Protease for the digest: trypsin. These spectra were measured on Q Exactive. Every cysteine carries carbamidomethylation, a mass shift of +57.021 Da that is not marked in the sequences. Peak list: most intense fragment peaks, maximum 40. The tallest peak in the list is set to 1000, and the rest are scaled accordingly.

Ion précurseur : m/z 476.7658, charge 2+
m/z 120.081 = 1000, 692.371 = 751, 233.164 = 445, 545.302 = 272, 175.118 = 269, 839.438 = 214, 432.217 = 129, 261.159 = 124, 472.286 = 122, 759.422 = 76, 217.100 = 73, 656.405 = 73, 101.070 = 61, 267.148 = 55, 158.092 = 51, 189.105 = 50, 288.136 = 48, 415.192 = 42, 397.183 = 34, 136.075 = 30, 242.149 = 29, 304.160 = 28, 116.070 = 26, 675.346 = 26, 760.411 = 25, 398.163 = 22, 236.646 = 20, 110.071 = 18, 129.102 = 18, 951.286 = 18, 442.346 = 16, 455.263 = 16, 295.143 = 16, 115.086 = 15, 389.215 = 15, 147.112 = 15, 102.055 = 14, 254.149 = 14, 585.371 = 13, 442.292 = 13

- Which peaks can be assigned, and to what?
  175.118 = y(1) +R, 304.160 = y(2) +E, 432.217 = y(3) +Q, 545.302 = y(4) +L, 692.371 = y(5) +F, 839.438 = y(6) +F, 261.159 = b(2) +LF, 158.092 = y(1)-17, 415.192 = y(3)-17, 675.346 = y(5)-17, 233.164 = a(2), 242.149 = internal LQ, 267.148 = internal FF-28, 295.143 = internal FF, 389.215 = internal FLQ, 101.070 = Q immonium, 102.055 = E immonium, 120.081 = F immonium

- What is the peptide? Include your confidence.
  LFFLQER 0.99

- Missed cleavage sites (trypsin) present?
  There are none.

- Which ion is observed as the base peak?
  The ion F immonium gives the peak at m/z 120.081; it corresponds to the immonium ion of phenylalanine.